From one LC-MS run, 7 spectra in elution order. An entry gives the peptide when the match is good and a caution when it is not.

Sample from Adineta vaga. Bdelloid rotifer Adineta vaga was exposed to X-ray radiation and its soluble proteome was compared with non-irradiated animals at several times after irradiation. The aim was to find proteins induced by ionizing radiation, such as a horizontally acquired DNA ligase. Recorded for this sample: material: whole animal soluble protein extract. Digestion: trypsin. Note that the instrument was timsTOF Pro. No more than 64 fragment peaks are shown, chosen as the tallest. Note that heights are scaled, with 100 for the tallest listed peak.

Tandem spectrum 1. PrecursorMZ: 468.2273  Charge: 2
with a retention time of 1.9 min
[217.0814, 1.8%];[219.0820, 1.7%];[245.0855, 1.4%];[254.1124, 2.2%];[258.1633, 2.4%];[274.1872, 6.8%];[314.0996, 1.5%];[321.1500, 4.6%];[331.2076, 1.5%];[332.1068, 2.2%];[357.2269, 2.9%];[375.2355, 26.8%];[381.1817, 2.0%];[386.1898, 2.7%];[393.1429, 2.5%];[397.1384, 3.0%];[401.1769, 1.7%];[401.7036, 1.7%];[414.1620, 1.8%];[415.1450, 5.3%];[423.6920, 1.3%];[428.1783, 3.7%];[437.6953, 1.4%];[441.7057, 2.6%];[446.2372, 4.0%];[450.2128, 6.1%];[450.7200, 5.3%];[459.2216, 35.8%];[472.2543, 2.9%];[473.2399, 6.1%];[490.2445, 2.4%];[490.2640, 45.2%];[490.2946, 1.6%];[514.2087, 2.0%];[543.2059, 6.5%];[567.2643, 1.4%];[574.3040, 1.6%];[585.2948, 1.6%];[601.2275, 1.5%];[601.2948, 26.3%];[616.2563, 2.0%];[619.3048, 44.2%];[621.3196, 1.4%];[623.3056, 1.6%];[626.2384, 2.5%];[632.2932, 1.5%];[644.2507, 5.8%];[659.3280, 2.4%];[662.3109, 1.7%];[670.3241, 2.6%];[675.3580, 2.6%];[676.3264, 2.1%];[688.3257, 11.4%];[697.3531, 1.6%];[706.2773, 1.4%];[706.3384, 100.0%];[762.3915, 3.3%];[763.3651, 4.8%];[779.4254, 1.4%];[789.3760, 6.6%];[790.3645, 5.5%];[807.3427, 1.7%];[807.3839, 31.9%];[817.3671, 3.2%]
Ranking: not identified

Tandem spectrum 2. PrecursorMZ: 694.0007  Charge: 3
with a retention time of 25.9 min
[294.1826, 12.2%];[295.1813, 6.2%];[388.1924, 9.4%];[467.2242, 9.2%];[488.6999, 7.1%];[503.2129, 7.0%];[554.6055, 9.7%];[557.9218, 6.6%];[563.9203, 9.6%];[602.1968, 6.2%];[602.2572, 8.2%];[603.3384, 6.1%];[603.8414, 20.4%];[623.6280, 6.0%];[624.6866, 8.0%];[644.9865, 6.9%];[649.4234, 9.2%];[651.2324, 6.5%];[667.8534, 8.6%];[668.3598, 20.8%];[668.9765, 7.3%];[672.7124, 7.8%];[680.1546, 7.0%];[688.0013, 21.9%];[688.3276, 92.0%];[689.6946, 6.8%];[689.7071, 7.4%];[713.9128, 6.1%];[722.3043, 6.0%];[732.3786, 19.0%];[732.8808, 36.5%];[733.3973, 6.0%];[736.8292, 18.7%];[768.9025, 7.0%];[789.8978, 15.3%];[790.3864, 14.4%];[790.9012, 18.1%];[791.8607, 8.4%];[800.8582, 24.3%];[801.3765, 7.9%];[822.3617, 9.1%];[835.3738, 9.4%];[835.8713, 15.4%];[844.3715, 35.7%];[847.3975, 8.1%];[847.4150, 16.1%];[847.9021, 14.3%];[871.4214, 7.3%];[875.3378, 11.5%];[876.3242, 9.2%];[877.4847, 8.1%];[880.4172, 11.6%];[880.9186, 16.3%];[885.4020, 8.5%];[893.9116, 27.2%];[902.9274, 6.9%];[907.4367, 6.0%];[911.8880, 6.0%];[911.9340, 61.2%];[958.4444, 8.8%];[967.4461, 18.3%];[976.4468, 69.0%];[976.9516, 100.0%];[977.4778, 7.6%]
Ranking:
* KEEDDEETARPTAQSVFK, probability 75%
* anything else, probability 25%
Fragment matches: 976.9516 = y_17++ isotope | 688.3276 = parent-NH3+++ | 976.4468 = y_17++ | 911.9340 = y_16++ | 844.3715 = b_15++ | 893.9116 = b_16++ | 800.8582 = b_14++ | 688.0013 = parent-H2O+++ | 732.3786 = y_13++ | 736.8292 = b_13++ | 967.4461 = b_17++ | 835.8713 = b_15-NH3++ | 789.8978 = y_14++ | 847.9021 = y_15++ isotope | 294.1826 = y_2 | 875.3378 = b_7 | 835.3738 = b_15-H2O++ | 958.4444 = b_17-H2O++ | 667.8534 = y_12++ | 885.4020 = b_16-NH3++ | 791.8607 = b_14-H2O++ | 602.2572 = b_10++ | 847.3975 = y_15++ | 877.4847 = y_8 | 488.6999 = b_8++ | 902.9274 = y_16-H2O++ | 603.3384 = y_11++

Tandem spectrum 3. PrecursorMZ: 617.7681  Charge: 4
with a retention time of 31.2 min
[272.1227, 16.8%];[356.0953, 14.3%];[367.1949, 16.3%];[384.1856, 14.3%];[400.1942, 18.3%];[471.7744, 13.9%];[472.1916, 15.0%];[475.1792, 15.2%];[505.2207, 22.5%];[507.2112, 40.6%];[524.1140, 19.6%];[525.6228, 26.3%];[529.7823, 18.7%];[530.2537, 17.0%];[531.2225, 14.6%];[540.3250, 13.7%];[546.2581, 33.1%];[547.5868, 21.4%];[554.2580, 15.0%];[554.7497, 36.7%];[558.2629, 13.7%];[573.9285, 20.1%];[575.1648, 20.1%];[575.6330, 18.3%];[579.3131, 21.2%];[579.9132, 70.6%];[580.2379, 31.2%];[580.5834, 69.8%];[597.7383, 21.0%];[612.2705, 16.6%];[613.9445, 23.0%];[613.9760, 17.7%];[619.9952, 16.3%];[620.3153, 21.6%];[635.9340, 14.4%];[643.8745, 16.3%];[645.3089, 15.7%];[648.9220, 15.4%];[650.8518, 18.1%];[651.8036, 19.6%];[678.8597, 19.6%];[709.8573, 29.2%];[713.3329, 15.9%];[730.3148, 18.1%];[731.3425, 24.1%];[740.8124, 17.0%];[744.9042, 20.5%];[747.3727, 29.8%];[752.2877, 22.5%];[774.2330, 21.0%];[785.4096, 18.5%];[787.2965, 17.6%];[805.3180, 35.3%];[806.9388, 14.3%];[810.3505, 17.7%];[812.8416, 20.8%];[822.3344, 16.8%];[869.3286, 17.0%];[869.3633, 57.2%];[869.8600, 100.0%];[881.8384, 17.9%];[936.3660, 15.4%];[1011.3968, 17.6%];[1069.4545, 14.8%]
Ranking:
* ISMVDGQPC[Carbamidomethyl]C[Carbamidomethyl]VNC[Carbamidomethyl]YEDK[Carbamidomethyl]HAK, probability 25%
* ISMVDGQPC[Carbamidomethyl]C[Carbamidomethyl]VNC[Carbamidomethyl]YEDKH[Carbamidomethyl]AK, probability 5%
* anything else, probability 70%
The peaks do not settle the modification site.
Fragment matches (top candidate): 869.8600 = y_13++ isotope | 579.9132 = y_13+++ | 869.3633 = y_13++ | 546.2581 = b_5 | 731.3425 = b_7 | 651.8036 = y_10-H2O++ | 740.8124 = y_11++ | 713.3329 = b_7-H2O | 554.2580 = y_8++ | 384.1856 = y_6-NH3++ | 540.3250 = y_4

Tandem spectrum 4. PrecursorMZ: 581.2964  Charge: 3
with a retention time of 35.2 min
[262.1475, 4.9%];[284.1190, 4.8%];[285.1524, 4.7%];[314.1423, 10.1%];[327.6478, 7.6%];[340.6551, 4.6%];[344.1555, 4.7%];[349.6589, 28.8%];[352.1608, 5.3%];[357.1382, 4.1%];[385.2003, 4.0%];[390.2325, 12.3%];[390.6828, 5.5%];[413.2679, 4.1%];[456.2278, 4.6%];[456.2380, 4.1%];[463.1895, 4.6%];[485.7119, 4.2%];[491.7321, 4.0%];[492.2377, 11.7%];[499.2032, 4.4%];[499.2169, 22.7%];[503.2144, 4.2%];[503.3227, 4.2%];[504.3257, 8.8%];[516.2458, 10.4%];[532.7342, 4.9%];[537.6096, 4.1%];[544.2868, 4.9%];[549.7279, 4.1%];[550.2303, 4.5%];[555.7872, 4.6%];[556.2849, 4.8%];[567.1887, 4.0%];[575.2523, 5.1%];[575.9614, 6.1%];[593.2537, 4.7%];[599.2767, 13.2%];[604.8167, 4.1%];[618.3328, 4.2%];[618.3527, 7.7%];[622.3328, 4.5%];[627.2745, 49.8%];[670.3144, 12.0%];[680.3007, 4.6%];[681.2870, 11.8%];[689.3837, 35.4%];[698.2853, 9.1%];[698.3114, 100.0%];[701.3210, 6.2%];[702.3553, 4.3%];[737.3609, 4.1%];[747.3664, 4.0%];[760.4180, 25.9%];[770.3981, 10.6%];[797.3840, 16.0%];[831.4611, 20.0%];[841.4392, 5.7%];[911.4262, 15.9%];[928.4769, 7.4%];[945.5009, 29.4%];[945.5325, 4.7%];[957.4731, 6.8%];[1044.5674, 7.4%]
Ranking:
* QSAT[Dehydrated]EQAVNAAADLKDK, probability 45%
* QS[Dehydrated]ATEQAVNAAADLKDK, probability 35%
* QSATE[Dehydrated]QAVNAAADLKDK, probability 5%
The peaks do not settle the modification site.
From protein: Lea1-C (D4NWE1)
Fragment matches (top candidate): 698.3114 = b_7 | 627.2745 = b_6 | 689.3837 = y_6 | 945.5009 = y_9 | 760.4180 = y_7 | 499.2169 = b_5 | 831.4611 = y_8 | 797.3840 = b_8 | 911.4262 = b_9 | 599.2767 = a_6 | 390.2325 = y_3 | 670.3144 = a_7 | 681.2870 = b_7-NH3 | 618.3527 = y_5 | 1044.5674 = y_10 | 928.4769 = y_9-NH3 | 352.1608 = b_4-H2O | 680.3007 = b_7-H2O | 622.3328 = y_12++ | 503.3227 = y_4

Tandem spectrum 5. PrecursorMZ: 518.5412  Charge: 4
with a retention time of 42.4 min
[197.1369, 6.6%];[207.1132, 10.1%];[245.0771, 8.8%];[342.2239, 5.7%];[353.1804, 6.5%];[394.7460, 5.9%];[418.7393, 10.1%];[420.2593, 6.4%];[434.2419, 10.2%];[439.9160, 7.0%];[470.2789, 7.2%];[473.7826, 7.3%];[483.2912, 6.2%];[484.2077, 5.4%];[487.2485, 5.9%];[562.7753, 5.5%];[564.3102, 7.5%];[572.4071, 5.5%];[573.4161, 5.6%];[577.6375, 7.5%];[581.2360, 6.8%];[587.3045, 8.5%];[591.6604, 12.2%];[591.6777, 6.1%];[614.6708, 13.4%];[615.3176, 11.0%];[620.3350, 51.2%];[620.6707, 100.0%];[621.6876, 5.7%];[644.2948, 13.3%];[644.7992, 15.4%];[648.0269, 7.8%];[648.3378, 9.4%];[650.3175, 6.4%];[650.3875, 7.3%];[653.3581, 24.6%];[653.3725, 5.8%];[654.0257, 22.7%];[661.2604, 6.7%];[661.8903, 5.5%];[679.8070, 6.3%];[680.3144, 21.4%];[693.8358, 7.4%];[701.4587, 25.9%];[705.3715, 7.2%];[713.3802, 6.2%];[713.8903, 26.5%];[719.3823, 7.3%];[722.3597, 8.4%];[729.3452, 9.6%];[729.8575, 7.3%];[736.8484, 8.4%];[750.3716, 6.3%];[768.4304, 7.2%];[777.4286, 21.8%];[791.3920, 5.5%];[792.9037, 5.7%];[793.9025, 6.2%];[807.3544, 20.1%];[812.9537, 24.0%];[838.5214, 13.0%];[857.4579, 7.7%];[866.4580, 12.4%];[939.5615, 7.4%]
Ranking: no confident match

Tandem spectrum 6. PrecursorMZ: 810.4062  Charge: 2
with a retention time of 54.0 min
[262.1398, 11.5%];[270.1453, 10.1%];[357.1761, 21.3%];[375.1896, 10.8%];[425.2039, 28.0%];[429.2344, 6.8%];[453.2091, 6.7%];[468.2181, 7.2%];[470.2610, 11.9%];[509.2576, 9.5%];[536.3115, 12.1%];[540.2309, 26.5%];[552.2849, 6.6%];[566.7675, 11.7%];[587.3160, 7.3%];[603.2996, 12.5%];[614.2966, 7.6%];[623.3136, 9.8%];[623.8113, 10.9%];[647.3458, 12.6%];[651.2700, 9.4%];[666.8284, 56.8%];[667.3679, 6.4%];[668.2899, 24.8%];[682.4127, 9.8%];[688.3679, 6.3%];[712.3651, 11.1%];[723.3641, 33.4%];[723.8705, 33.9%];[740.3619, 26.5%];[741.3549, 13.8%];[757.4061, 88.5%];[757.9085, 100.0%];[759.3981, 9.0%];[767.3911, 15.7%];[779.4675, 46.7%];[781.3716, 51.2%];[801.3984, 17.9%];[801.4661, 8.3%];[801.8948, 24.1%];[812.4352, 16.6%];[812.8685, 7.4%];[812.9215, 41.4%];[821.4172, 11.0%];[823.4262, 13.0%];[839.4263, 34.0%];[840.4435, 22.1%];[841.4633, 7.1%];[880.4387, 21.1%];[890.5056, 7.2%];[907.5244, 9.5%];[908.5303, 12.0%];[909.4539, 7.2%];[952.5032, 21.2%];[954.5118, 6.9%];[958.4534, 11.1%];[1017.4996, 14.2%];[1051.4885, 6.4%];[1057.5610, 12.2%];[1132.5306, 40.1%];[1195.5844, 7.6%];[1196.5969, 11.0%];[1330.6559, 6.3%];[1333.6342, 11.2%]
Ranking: unassigned

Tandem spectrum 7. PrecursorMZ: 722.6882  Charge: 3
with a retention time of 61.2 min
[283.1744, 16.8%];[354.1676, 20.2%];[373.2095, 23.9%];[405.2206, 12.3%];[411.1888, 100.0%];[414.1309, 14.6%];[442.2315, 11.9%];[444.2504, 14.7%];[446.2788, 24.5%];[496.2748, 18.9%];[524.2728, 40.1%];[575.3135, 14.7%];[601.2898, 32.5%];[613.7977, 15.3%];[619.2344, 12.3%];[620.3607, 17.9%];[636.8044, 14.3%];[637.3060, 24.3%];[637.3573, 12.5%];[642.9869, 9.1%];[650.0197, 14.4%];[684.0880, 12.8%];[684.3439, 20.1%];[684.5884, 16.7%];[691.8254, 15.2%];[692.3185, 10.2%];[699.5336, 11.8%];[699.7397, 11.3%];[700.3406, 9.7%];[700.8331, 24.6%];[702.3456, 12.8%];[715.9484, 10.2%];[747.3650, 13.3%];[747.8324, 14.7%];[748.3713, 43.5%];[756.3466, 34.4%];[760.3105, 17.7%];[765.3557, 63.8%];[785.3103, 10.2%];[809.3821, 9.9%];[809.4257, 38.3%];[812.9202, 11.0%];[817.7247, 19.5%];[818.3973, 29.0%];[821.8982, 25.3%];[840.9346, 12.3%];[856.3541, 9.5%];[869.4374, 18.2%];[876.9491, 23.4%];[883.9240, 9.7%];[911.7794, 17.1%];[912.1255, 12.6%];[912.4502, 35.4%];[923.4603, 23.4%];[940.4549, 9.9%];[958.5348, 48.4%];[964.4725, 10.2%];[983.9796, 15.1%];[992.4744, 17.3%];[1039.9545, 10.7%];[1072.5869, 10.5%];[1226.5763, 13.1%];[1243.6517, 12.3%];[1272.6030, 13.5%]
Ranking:
* [Glu->pyro-Glu]-EELGLIEQAYDNPHEALSR, probability 70%
* anything else, probability 30%
Fragment matches: 411.1888 = b_4 | 765.3557 = y_13++ | 524.2728 = b_5 | 809.4257 = y_7 | 756.3466 = y_13-H2O++ | 601.2898 = y_10++ | 821.8982 = y_14++ | 700.8331 = y_12++ | 446.2788 = y_4 | 354.1676 = b_3 | 496.2748 = a_5 | 869.4374 = y_15-H2O++ | 691.8254 = y_12-H2O++ | 575.3135 = y_5 | 636.8044 = y_11++ | 1272.6030 = y_11 | 637.3573 = b_6 | 405.2206 = y_7++ | 442.2315 = IEQA internal | 692.3185 = y_12-NH3++